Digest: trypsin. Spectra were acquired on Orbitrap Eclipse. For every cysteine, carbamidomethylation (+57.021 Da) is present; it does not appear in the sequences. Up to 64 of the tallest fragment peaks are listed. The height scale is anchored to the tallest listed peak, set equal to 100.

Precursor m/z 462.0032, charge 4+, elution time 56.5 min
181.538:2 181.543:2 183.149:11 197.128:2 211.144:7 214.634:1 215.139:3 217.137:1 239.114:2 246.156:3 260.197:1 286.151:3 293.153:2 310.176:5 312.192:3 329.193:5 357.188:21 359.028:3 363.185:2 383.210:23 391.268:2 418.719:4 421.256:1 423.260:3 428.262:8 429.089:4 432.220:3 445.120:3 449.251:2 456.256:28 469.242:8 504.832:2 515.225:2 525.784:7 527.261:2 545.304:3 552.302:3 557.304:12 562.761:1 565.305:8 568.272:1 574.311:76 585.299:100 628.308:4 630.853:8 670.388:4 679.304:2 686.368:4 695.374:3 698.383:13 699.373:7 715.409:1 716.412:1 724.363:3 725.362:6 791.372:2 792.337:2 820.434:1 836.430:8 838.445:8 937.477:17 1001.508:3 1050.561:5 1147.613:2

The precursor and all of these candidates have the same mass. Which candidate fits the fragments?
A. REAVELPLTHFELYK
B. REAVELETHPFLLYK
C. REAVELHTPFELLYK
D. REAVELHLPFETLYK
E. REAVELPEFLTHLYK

Answer A: REAVELPLTHFELYK.

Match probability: 99%
Fragment assignments: 183.149 [int. LP-28], 197.128 [int. LT-18], 211.144 [int. LP], 215.139 [int. LT], 239.114 [int. TH], 286.151 [b2], 293.153 [b5(2+)], 310.176 [y2], 312.192 [int. PLT], 329.193 [a3], 357.188 [b3], 383.210 [y9(3+)], 418.719 [y6(2+)], 423.260 [y3], 428.262 [a4], 449.251 [int. PLTH], 456.256 [b4], 469.242 [y7(2+)], 515.225 [int. THFE], 525.784 [y8(2+)], 527.261 [int. HFEL], 552.302 [y4], 557.304 [a5], 565.305 [b10-17(2+)], 568.272 [b5-17], 574.311 [y9(2+)], 585.299 [b5], 630.853 [y10(2+)], 670.388 [a6], 686.368 [y11-18(2+)], 695.374 [y11(2+)], 698.383 [b6], 699.373 [y5], 725.362 [int. PLTHFE], 836.430 [y6], 937.477 [y7], 1050.561 [y8], 1147.613 [y9]